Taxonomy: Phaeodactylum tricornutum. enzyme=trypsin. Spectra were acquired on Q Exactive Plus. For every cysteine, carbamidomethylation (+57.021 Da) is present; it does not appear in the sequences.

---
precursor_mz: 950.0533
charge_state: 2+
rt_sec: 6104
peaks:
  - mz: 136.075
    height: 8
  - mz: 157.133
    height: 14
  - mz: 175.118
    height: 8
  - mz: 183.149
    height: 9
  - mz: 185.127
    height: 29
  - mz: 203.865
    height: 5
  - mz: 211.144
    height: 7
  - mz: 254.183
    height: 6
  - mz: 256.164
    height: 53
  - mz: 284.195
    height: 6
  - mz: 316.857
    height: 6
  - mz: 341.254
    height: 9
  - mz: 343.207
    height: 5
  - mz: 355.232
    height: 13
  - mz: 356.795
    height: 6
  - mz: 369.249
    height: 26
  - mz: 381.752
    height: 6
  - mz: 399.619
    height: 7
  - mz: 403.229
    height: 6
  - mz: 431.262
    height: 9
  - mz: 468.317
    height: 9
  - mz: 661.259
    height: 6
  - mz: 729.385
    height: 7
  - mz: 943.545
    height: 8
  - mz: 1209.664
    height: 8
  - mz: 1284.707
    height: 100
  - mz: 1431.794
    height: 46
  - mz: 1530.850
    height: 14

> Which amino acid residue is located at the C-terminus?
That is arginine (R).

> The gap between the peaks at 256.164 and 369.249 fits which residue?
That is a gap of 113.085, so it matches leucine or isoleucine (L/I) (residue mass 113.084).

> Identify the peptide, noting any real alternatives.
1. AIAIVFPLMTLLCIPAR - secure

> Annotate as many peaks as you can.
{"y1": 175.118, "y3": 343.207, "y8": 943.545, "y11": 1284.707, "y12": 1431.794, "y13": 1530.850, "b2": 185.127, "b3": 256.164, "b4": 369.249, "b5": 468.317, "a2": 157.133, "a4": 341.254, "PL-CO internal": 183.149, "PL internal": 211.144, "AIV internal": 284.195, "AIVF internal": 431.262}